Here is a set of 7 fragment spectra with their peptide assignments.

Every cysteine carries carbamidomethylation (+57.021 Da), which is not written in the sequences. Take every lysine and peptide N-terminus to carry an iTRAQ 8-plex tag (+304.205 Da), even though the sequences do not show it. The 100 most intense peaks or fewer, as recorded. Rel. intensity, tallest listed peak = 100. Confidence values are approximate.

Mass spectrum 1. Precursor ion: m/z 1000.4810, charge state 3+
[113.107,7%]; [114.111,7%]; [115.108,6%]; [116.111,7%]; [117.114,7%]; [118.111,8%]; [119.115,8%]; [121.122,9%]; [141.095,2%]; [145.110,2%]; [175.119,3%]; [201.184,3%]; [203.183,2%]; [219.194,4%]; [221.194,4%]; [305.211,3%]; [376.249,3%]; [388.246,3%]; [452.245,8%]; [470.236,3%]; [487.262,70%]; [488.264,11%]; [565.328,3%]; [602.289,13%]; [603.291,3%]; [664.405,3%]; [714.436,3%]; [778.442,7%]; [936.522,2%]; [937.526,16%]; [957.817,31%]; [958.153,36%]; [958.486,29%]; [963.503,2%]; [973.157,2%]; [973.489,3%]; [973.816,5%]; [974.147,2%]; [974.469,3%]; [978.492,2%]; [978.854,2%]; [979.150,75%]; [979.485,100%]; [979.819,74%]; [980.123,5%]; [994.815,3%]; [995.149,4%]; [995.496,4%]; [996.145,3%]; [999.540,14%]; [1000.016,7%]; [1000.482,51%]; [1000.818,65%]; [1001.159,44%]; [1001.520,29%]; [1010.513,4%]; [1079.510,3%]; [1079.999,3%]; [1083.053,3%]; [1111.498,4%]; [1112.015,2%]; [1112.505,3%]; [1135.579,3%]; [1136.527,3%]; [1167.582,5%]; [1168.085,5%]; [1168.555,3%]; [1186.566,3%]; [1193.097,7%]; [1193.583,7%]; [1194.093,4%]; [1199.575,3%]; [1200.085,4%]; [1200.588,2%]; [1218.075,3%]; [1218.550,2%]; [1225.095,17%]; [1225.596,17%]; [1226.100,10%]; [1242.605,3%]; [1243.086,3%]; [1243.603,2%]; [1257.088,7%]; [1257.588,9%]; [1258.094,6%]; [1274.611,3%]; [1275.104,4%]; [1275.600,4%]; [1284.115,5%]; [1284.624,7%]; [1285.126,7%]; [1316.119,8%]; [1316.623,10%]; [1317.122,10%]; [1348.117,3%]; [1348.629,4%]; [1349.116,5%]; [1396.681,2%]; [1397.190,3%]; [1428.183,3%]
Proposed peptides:
1) M[+15.9949]IVNPPRIEESVSSEM[+15.9949]FDDPNTR | 0.99
Bond coverage: 7 of 22; Precursor neutral mass: 2998.421 Da; Stretches of unproven order: P5-D18, P20-T22
Explained peaks: 113.107 reporter ion; 114.111 reporter ion; 115.108 reporter ion; 116.111 reporter ion; 117.114 reporter ion; 118.111 reporter ion; 119.115 reporter ion; 121.122 reporter ion; 175.119 y1; 305.211 whole tag; 452.245 b1; 470.236 y4-NH3; 487.262 y4; 488.264 y4 iso1; 565.328 b2; 602.289 y5; 603.291 y5 iso1; 664.405 b3; 778.442 b4; 979.150 parent-CH4SO³⁺; 979.485 parent-CH4SO³⁺ iso1; 979.819 parent-CH4SO³⁺ iso2; 994.815 parent-NH3³⁺; 995.149 parent-NH3³⁺ iso1; 1000.482 parent³⁺; 1000.818 parent³⁺ iso1; 1001.159 parent³⁺ iso2; 1079.510 y19-CH4SO²⁺; 1111.498 y19²⁺; 1199.575 b18²⁺; 1200.085 b18²⁺ iso1; 1200.588 b18²⁺ iso2; 1218.075 y21²⁺; 1242.605 y22-CH4SO²⁺; 1257.088 b19²⁺; 1257.588 b19²⁺ iso1; 1258.094 b19²⁺ iso2; 1274.611 y22²⁺; 1275.104 y22²⁺ iso1; 1275.600 y22²⁺ iso2

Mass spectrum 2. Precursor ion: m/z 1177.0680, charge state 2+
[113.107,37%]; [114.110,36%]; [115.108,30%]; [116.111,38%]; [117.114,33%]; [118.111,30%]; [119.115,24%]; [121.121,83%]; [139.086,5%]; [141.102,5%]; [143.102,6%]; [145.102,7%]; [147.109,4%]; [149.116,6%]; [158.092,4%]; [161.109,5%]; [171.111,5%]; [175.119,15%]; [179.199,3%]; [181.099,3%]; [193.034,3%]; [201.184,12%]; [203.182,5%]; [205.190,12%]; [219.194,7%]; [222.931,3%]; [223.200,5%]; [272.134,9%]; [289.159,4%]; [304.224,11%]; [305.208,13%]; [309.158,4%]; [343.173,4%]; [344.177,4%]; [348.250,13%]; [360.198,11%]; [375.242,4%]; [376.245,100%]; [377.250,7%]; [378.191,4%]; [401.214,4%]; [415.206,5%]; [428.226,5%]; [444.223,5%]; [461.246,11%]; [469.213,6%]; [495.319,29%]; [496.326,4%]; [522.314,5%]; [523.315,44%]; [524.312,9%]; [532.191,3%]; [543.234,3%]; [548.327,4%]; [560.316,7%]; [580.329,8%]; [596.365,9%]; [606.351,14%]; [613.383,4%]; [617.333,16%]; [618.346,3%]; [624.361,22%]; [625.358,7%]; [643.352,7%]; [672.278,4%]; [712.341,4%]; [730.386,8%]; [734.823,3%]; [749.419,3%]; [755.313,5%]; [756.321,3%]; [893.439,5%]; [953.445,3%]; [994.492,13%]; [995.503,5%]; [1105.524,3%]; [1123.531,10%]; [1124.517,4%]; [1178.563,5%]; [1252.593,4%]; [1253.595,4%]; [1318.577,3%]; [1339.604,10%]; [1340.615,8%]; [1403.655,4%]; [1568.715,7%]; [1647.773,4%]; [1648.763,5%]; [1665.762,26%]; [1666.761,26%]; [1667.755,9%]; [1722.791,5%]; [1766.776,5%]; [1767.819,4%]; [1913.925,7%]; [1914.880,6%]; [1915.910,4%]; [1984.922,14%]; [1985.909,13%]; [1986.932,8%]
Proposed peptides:
1) AFTPTQSEETYSM[+15.9949]VTANR | 0.99
Bond coverage: 8 of 17; Precursor neutral mass: 2352.121 Da; Stretches of unproven order: P4-M13
Explained peaks: 113.107 reporter ion; 114.110 reporter ion; 115.108 reporter ion; 116.111 reporter ion; 117.114 reporter ion; 118.111 reporter ion; 119.115 reporter ion; 121.121 reporter ion; 158.092 y1-NH3; 175.119 y1; 272.134 y2-NH3; 289.159 y2; 343.173 y3-NH3; 348.250 a1; 360.198 y3; 376.245 b1; 377.250 b1 iso1; 444.223 y4-NH3; 461.246 y4; 495.319 a2; 496.326 a2 iso1; 523.315 b2; 560.316 y5; 596.365 a3; 606.351 b3-H2O; 624.361 b3; 643.352 y6-CH4SO; 672.278 internal-PTQSEE; 730.386 y7-CH4SO; 893.439 y8-CH4SO; 994.492 y9-CH4SO; 995.503 y9-CH4SO iso1; 1123.531 y10-CH4SO; 1339.604 y12-CH4SO; 1340.615 y12-CH4SO iso1; 1568.715 y14-CH4SO; 1665.762 y15-CH4SO; 1666.761 y15-CH4SO iso1; 1667.755 y15-CH4SO iso2

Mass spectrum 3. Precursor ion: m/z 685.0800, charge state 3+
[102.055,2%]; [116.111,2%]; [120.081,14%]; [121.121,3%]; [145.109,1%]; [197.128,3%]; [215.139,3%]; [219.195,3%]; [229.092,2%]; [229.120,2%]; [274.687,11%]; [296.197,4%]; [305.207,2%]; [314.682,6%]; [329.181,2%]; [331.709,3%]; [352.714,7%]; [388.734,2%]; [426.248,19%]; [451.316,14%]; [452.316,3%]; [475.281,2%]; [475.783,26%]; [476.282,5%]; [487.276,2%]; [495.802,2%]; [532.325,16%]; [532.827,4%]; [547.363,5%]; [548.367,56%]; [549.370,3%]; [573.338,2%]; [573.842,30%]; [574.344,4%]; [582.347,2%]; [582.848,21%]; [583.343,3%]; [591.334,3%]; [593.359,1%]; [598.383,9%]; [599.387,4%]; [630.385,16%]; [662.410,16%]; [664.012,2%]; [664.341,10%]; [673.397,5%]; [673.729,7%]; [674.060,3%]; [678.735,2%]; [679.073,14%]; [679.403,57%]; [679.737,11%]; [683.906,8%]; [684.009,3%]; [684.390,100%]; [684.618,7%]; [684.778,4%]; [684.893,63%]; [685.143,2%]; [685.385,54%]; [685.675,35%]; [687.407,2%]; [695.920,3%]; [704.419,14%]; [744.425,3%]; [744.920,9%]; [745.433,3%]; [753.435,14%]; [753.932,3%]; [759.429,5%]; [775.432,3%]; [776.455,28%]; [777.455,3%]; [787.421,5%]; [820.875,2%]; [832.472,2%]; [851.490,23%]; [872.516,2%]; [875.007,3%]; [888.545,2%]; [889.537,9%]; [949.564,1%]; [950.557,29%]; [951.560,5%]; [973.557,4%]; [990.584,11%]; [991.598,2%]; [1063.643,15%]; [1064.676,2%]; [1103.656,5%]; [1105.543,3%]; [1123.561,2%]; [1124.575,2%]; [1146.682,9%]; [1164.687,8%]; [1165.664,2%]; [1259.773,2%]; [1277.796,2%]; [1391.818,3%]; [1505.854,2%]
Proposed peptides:
1) TANLFVLTLNNPK | 0.99
Bond coverage: 10 of 12; Precursor neutral mass: 2052.218 Da; Stretches of unproven order: T1-N3
Explained peaks: 116.111 reporter ion; 121.121 reporter ion; 197.128 internal-LT-H2O; 215.139 internal-LT; 229.092 internal-NN; 274.687 y2²⁺; 329.181 internal-TLN; 331.709 y3²⁺; 388.734 y4²⁺; 451.316 y1; 452.316 y1 iso1; 487.276 y6-NH3²⁺; 495.802 y6²⁺; 548.367 y2; 549.370 y2 iso1; 591.334 b3; 593.359 y8-NH3²⁺; 662.410 y3; 679.073 parent-H2O³⁺; 679.403 parent-NH3³⁺; 679.737 parent-NH3³⁺ iso1; 704.419 b4; 759.429 y4-NH3; 776.455 y4; 777.455 y4 iso1; 851.490 b5; 872.516 y5-NH3; 889.537 y5; 950.557 b6; 951.560 b6 iso1; 973.557 y6-NH3; 990.584 y6; 1063.643 b7; 1103.656 y7; 1146.682 b8-H2O; 1164.687 b8; 1259.773 b9-H2O; 1391.818 b10; 1505.854 b11

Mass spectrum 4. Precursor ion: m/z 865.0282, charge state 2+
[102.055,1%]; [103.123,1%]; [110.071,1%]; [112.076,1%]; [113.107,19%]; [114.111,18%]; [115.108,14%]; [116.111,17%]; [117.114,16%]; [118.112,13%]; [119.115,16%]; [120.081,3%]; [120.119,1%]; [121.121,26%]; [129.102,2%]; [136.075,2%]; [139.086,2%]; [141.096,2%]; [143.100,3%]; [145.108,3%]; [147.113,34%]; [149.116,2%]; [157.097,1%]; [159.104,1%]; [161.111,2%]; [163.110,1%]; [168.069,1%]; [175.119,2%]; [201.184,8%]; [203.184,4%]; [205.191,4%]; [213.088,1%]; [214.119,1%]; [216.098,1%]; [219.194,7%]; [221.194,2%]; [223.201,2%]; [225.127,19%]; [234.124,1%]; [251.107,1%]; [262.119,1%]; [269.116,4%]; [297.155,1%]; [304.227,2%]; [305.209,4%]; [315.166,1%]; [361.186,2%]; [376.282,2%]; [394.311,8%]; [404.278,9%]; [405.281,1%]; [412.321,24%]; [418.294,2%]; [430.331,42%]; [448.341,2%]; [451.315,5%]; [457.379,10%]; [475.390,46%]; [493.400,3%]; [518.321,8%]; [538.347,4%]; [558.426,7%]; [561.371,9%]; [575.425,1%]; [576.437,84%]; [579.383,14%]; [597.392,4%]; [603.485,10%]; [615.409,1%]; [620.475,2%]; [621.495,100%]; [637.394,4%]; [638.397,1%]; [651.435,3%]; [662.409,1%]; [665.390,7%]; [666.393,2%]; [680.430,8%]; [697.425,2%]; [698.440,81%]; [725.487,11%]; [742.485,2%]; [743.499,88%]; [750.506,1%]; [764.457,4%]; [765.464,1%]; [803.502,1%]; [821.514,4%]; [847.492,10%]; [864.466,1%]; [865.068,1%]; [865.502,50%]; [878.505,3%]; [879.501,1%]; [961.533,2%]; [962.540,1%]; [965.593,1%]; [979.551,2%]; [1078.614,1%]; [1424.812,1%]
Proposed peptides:
1) VNFVNTVLSK | 0.90
Bond coverage: 9 of 9; Precursor neutral mass: 1728.042 Da; Stretches of unproven order: none
Explained peaks: 113.107 reporter ion; 114.111 reporter ion; 115.108 reporter ion; 116.111 reporter ion; 117.114 reporter ion; 118.112 reporter ion; 119.115 reporter ion; 120.119 reporter ion; 121.121 reporter ion; 305.209 whole tag; 376.282 a1; 404.278 b1; 405.281 b1 iso1; 451.315 y1; 518.321 b2; 538.347 y2; 637.394 a3; 638.397 a3 iso1; 651.435 y3; 665.390 b3; 666.393 b3 iso1; 750.506 y4; 764.457 b4; 765.464 b4 iso1; 878.505 b5; 879.501 b5 iso1; 961.533 b6-H2O; 962.540 b6-H2O iso1; 965.593 y6; 979.551 b6; 1078.614 b7

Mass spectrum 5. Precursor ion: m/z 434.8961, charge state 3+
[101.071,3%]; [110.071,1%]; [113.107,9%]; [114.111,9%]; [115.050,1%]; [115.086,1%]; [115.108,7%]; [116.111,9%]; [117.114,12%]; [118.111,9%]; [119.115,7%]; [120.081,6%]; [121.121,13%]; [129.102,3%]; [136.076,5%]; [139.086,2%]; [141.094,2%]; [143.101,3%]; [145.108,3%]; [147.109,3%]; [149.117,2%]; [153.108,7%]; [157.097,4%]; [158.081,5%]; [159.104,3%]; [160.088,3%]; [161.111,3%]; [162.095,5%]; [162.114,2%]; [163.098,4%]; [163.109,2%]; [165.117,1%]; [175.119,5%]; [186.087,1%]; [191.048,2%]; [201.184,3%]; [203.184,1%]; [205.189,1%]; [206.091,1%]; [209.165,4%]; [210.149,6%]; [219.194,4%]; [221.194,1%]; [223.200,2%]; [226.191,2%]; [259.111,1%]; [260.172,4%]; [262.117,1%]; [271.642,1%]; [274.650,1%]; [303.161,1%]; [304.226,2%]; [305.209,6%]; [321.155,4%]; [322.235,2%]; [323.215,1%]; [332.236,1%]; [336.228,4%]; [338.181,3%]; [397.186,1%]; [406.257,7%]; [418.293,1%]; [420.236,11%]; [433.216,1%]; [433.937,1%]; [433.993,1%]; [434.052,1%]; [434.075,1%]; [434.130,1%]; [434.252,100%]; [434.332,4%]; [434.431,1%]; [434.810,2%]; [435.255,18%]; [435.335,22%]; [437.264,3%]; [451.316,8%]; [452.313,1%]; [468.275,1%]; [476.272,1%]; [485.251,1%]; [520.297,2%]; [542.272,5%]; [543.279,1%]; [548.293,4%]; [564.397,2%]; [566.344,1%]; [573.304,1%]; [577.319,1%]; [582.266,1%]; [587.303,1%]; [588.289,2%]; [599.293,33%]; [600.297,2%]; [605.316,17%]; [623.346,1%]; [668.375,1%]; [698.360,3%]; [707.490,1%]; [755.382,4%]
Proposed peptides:
1) DQGVGGFYR | 0.99
Bond coverage: 8 of 8; Precursor neutral mass: 1301.666 Da; Stretches of unproven order: none
Explained peaks: 101.071 Imm-Q; 113.107 reporter ion; 114.111 reporter ion; 115.050 internal-GG; 115.108 reporter ion; 116.111 reporter ion; 117.114 reporter ion; 118.111 reporter ion; 119.115 reporter ion; 121.121 reporter ion; 129.102 internal-GV-CO; 136.076 Imm-Y; 157.097 internal-GV; 175.119 y1; 186.087 internal-QG; 262.117 internal-GGF; 271.642 y4²⁺; 321.155 y2-NH3; 338.181 y2; 420.236 b1; 485.251 y3; 520.297 a2; 542.272 y4; 543.279 y4 iso1; 548.293 b2; 577.319 a3; 582.266 y5-NH3; 587.303 b3-H2O; 588.289 b3-NH3; 599.293 y5; 600.297 y5 iso1; 605.316 b3; 698.360 y6; 755.382 y7

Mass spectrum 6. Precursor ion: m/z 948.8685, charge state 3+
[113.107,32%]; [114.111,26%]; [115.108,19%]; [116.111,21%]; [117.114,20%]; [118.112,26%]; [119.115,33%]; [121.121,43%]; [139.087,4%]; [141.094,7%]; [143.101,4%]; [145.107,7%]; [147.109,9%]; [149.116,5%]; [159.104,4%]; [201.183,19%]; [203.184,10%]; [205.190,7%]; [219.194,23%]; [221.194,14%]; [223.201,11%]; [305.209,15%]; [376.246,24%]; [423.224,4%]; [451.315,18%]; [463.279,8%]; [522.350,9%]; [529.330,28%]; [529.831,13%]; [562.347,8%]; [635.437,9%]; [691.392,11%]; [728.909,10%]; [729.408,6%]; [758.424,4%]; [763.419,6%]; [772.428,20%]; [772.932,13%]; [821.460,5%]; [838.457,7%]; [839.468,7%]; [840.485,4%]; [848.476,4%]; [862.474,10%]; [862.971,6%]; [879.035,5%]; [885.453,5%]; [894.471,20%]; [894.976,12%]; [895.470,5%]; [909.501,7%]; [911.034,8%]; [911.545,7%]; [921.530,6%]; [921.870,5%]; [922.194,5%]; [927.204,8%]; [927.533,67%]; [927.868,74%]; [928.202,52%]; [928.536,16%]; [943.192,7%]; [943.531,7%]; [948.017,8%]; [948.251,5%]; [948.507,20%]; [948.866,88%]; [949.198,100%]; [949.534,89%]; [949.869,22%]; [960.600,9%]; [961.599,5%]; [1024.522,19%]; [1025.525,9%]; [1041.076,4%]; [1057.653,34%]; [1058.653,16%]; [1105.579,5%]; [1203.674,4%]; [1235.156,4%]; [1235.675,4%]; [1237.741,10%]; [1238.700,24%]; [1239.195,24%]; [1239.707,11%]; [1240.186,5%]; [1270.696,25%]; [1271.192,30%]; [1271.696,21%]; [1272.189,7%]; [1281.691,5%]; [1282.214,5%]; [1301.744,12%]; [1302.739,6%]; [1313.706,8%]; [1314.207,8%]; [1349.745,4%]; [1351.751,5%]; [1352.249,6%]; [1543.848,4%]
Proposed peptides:
1) ASVEFADKSPM[+15.9949]PPVELAK | 0.99
Bond coverage: 15 of 17; Precursor neutral mass: 2843.584 Da; Stretches of unproven order: P10-M11, P13-V14
Explained peaks: 113.107 reporter ion; 114.111 reporter ion; 115.108 reporter ion; 116.111 reporter ion; 117.114 reporter ion; 118.112 reporter ion; 119.115 reporter ion; 121.121 reporter ion; 305.209 whole tag; 376.246 b1; 423.224 internal-PPVE; 451.315 y1; 463.279 b2; 522.350 y2; 529.330 y7²⁺; 529.831 y7²⁺ iso1; 562.347 b3; 635.437 y3; 691.392 b4; 728.909 b8²⁺; 729.408 b8²⁺ iso1; 763.419 b9-H2O²⁺; 772.428 b9²⁺; 772.932 b9²⁺ iso1; 838.457 b5; 839.468 b5 iso1; 879.035 y11-CH4SO²⁺; 885.453 b11-H2O²⁺; 894.471 b11²⁺; 894.976 b11²⁺ iso1; 895.470 b11²⁺ iso2; 909.501 b6; 911.034 y11²⁺; 927.533 parent-CH4SO³⁺; 927.868 parent-CH4SO³⁺ iso1; 928.202 parent-CH4SO³⁺ iso2; 928.536 parent-CH4SO³⁺ iso3; 943.192 parent-NH3³⁺; 943.531 parent-NH3³⁺ iso1; 948.866 parent³⁺; 949.198 parent³⁺ iso1; 949.534 parent³⁺ iso2; 949.869 parent³⁺ iso3; 960.600 y6; 961.599 y6 iso1; 1024.522 b7; 1025.525 b7 iso1; 1041.076 b14²⁺; 1057.653 y7; 1058.653 y7 iso1; 1105.579 b15²⁺; 1235.156 y17²⁺; 1237.741 y9-CH4SO; 1301.744 y9; 1302.739 y9 iso1; 1543.848 b9

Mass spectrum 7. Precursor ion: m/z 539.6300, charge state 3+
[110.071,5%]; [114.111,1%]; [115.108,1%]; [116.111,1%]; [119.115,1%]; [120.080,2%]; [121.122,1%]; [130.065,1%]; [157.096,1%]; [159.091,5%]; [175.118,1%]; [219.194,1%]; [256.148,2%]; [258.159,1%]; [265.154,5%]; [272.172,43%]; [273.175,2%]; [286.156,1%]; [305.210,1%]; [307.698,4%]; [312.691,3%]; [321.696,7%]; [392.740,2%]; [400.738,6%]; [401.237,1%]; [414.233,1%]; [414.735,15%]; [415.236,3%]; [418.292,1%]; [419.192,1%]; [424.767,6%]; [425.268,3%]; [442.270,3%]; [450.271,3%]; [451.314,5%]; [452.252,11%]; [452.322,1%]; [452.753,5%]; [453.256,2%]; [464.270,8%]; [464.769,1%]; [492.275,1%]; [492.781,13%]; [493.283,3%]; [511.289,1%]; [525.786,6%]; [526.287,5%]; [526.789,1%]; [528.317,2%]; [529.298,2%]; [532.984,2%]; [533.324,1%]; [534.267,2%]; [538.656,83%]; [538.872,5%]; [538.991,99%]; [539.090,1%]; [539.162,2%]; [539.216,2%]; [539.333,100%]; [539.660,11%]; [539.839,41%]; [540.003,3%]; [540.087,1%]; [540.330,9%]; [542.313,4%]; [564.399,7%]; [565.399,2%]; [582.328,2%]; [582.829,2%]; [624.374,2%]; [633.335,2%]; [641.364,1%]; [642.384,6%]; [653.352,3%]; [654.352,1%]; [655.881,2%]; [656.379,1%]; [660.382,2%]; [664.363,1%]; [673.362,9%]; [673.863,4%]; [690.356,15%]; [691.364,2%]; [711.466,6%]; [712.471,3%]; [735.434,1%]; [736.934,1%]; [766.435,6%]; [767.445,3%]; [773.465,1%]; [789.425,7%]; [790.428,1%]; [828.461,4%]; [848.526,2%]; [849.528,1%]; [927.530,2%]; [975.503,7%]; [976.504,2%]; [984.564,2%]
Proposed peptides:
1) HSIWVGVFDPR | 0.99
Bond coverage: 9 of 10; Precursor neutral mass: 1615.868 Da; Stretches of unproven order: F8-D9
Explained peaks: 110.071 Imm-H; 114.111 reporter ion; 115.108 reporter ion; 116.111 reporter ion; 119.115 reporter ion; 121.122 reporter ion; 157.096 internal-VG; 159.091 Imm-W; 175.118 y1; 256.148 b2-H2O²⁺; 258.159 internal-WV-CO; 265.154 b2²⁺; 272.172 y2; 273.175 y2 iso1; 286.156 internal-WV; 305.210 whole tag; 312.691 b3-H2O²⁺; 321.696 b3²⁺; 414.735 b4²⁺; 415.236 b4²⁺ iso1; 419.192 internal-GVFD; 442.270 b1; 464.270 b5²⁺; 464.769 b5²⁺ iso1; 492.781 b6²⁺; 493.283 b6²⁺ iso1; 511.289 b2-H2O; 529.298 b2; 534.267 y4; 542.313 b7²⁺; 624.374 b3-H2O; 633.335 y5; 642.384 b3; 664.363 b9-H2O²⁺; 673.362 b9²⁺; 673.863 b9²⁺ iso1; 690.356 y6; 691.364 y6 iso1; 789.425 y7; 790.428 y7 iso1; 828.461 b4; 927.530 b5; 975.503 y8; 976.504 y8 iso1; 984.564 b6

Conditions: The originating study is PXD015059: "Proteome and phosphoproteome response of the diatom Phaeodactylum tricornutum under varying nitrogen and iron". Taxon: Phaeodactylum tricornutum. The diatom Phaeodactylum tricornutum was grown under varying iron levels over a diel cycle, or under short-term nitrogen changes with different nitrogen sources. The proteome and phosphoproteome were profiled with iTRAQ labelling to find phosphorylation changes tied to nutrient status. Cleaved with trypsin. Spectra from LTQ Orbitrap Velos.